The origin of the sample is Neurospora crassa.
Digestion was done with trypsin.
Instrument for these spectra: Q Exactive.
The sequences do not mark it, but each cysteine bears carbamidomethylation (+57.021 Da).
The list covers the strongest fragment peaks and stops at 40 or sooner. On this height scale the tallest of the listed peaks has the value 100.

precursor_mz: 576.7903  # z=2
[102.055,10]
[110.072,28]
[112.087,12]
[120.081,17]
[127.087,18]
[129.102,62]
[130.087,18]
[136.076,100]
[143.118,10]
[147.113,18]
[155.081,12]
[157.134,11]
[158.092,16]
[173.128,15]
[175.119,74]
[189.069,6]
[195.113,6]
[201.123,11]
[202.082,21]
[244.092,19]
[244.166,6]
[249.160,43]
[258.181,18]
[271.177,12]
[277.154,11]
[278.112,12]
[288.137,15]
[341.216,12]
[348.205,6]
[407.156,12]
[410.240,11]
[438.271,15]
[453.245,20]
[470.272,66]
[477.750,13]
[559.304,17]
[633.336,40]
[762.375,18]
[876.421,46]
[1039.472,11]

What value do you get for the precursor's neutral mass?
1151.566 Da, found by subtracting 1.00728 from the m/z and multiplying the difference by 2.

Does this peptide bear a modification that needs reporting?
None.

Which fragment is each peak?
175.119  y1 +R
470.272  y4 +PPT
633.336  y5 +Y
762.375  y6 +E
876.421  y7 +N
277.154  b2 +IY
158.092  y1-NH3
453.245  y4-NH3
249.160  a2
195.113  internal PP
244.092  internal NE
278.112  internal YN
407.156  internal YNE
102.055  immonium E
112.087  immonium R-NH3
136.076  immonium Y

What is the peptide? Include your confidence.
1. IYNEYPPTR: near certain

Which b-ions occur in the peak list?
b2.

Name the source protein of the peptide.
Probable proteasome subunit alpha type-2 (pca-2, Q8X077), residues 100 to 108.